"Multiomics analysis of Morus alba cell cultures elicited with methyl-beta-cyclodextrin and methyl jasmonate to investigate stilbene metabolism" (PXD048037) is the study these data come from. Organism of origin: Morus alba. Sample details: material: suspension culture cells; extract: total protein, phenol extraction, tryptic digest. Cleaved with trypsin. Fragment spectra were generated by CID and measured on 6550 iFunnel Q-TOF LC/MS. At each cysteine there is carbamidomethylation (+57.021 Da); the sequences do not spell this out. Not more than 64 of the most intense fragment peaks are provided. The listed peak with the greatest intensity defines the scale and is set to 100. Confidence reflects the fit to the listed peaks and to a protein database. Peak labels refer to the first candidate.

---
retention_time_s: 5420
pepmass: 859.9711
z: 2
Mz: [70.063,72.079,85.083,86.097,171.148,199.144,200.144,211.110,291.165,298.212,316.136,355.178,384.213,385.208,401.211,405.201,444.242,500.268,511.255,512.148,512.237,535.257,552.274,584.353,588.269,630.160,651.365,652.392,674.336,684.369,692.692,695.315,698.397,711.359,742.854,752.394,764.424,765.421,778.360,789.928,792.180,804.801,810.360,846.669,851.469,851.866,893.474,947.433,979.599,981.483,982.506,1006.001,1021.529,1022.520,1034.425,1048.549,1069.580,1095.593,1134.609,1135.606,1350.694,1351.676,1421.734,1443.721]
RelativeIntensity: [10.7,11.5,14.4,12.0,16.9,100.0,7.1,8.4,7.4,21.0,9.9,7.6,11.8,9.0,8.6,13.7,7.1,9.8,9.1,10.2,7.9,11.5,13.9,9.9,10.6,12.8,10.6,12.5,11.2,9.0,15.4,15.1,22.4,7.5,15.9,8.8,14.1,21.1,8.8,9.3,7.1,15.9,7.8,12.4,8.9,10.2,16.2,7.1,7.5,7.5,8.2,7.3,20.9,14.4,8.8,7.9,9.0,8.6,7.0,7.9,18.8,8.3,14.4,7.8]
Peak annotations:
72.08  immonium V
86.10  immonium L/I
171.15  a2
199.14  b2
291.17  y3
298.21  b3
385.21  int. VVAD
405.20  y4
535.26  y5-NH3
552.27  y5
698.40  b7
711.36  y13^2
752.39  y14-NH3^2
764.42  y7
851.47  parent-NH3^2
893.47  y8
1021.53  y9
1134.61  y10
1135.61  y10 iso1
1350.69  y12
1421.73  y13
ID: VVVADTLQEIVFNSGK
P(correct): 99%
Elemental formula: C77H127N19O25
Error: +1.5 ppm
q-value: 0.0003
Precursor neutral mass: 1717.928 Da
Order taken from the database: D5-T6, I10-V11, S14-K16